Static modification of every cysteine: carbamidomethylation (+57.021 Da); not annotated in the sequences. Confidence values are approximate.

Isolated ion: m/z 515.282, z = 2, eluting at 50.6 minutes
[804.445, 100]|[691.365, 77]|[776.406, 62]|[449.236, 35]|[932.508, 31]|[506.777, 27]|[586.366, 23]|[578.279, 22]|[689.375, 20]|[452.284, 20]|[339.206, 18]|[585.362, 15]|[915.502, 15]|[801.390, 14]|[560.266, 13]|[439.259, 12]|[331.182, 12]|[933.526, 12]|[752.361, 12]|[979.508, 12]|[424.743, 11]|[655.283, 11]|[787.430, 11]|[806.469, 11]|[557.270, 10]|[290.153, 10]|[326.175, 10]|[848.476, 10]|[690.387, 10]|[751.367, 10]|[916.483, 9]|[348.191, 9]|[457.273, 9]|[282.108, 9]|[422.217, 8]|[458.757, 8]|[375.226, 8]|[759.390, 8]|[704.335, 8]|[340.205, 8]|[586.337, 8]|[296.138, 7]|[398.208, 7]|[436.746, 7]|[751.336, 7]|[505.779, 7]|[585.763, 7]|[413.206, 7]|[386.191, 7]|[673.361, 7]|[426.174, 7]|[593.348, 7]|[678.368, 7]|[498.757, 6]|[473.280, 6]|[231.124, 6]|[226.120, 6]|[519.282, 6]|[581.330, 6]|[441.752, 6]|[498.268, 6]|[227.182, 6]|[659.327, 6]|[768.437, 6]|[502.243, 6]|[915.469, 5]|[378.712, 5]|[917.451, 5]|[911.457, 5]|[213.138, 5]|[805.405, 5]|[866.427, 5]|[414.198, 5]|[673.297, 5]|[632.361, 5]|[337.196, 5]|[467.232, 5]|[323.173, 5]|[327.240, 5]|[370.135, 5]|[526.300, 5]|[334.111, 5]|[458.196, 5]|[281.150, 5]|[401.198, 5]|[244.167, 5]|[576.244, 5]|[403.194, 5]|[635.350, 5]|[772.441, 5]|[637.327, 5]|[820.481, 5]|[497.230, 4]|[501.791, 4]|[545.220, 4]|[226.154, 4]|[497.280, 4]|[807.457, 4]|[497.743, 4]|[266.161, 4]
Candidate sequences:
* PQIIETSNK	0.99
Elemental formula: C44H76N12O16 | Theoretical neutral mass: 1028.5502 Da | Intensity explained: 37% | Bonds covered: 6 of 8 | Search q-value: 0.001
Annotated peaks:
b2+: 226.120
b3+: 339.206
y3+: 348.191
y4+: 449.236
b4+: 452.284
p-NH3++: 506.777
y5-H2O+: 560.266
y5+: 578.279
b5+: 581.330
y6-H2O+: 673.361
y6+: 691.365
y7-NH3+: 787.430
y7+: 804.445
b8-NH3+: 866.427
y8-NH3+: 915.469
y8+: 932.508

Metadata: Taxonomy: Adineta vaga. Sample conditions: material: whole animal soluble protein extract. Protease for the digest: trypsin. Recorded on timsTOF Pro.